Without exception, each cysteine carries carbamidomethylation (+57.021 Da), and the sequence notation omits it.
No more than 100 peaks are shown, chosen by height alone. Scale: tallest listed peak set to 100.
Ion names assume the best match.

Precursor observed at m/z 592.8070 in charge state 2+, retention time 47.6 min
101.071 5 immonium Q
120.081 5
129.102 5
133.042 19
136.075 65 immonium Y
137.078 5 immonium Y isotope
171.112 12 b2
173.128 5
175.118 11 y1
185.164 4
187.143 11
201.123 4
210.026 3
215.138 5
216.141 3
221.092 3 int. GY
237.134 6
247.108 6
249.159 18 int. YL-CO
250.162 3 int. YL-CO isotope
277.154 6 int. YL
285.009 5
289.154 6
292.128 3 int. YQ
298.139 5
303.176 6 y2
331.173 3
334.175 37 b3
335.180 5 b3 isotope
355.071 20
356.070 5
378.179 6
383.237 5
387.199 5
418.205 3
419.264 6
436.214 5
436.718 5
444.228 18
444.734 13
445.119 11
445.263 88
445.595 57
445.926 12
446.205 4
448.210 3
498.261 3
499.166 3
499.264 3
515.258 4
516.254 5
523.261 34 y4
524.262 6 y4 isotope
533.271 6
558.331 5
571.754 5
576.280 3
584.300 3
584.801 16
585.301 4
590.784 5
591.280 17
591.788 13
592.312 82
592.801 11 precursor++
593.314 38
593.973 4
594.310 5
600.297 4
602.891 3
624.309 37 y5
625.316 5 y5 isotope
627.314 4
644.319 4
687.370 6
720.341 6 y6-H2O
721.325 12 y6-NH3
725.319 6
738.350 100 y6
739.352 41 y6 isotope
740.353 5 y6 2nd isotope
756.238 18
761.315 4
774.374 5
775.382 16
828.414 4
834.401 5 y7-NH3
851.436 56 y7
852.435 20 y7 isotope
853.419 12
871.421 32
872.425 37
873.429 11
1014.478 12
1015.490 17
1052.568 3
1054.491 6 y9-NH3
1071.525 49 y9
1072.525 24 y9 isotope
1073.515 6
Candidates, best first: {"IGYLNTGYQR": "very high"}
PTMs: none | Precursor mass error: +0.7 ppm | Share of listed intensity explained: 43% | Organism: Homo sapiens | Termini: one end was not made by the enzyme

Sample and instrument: Material from Homo sapiens was analysed. Global proteomics of tracheal aspirate and plasma from intubated extremely premature infants with lung injury, to find the composition and origin of lung fluid proteins and candidate biomarkers of later respiratory outcome. This deposit contains tracheal aspirate and plasma runs from different infants. The sample: material: tracheal aspirate; clinical group: intubated premature infant with lung injury. Protease used: trypsin. MS instrument: Q Exactive | fragmentation: HCD.